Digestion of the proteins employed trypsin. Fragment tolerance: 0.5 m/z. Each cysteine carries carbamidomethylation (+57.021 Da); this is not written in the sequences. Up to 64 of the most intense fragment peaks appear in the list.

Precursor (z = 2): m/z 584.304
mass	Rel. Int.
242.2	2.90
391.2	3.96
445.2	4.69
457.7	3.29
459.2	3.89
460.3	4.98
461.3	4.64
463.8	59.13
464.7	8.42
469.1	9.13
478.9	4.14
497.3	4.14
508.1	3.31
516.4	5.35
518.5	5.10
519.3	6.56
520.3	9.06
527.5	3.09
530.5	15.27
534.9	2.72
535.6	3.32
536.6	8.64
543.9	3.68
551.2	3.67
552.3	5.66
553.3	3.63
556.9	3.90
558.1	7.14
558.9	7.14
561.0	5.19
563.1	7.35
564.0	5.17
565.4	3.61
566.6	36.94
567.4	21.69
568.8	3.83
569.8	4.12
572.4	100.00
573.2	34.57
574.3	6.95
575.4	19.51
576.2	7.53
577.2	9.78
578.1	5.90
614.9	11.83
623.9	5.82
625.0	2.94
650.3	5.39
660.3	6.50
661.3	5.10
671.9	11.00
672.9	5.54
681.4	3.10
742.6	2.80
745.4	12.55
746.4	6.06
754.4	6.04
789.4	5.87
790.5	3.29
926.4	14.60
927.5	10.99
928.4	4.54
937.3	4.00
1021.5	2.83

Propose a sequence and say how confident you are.
  LQHEAEALEK (confidence 0.99)

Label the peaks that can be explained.
y4: 460.3
y6: 660.3
y7: 789.4
y8: 926.4
y8(2+): 463.8
b2: 242.2
b4: 508.1
b9: 1021.5
prec-H2O(2+): 575.4
y7+i: 790.5
y8+i: 927.5

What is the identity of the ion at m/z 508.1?
The m/z 508.1 peak is b4, meaning the first 4 residues (LQHE), charge 1+.

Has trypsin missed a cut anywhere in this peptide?
No site was missed.

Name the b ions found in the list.
b2, b4 and b9.